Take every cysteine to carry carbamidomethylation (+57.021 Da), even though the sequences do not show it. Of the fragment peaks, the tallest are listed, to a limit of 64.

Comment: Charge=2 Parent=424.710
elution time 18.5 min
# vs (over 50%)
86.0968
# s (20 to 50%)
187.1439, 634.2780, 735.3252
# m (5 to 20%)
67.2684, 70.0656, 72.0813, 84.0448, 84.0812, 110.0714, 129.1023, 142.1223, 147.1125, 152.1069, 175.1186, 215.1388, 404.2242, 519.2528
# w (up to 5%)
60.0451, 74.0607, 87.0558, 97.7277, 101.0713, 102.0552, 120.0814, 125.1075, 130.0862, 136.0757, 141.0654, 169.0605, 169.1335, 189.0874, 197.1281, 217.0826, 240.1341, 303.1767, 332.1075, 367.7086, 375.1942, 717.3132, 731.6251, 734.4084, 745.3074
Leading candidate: LTDDTQR
Conf.: high
Competing matches: none in contention
Mods: none
Theoretical neutral mass: 847.4036 Da
Share of listed intensity explained: 72%
Neutral mass: 847.405 Da
Residues whose order the peaks leave open: none
Peak identities: T immonium 74.0607 | Q-NH3 immonium 84.0448 | L/I immonium 86.0968 | Q immonium 101.0713 | y(1) 175.1186 | a(2) 187.1439 | internal-TD-CO 189.0874 | b(2)-H2O 197.1281 | b(2) 215.1388 | internal-TD 217.0826 | y(2) 303.1767 | internal-TDD 332.1075 | y(3) 404.2242 | y(4) 519.2528 | y(5) 634.2780 | y(6)-H2O 717.3132 | y(6) 735.3252

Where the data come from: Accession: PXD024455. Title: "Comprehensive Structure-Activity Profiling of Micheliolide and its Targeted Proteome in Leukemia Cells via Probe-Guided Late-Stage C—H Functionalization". The sample is from Homo sapiens. Digest: trypsin. Fragment spectra were generated by HCD and measured on Q Exactive Plus.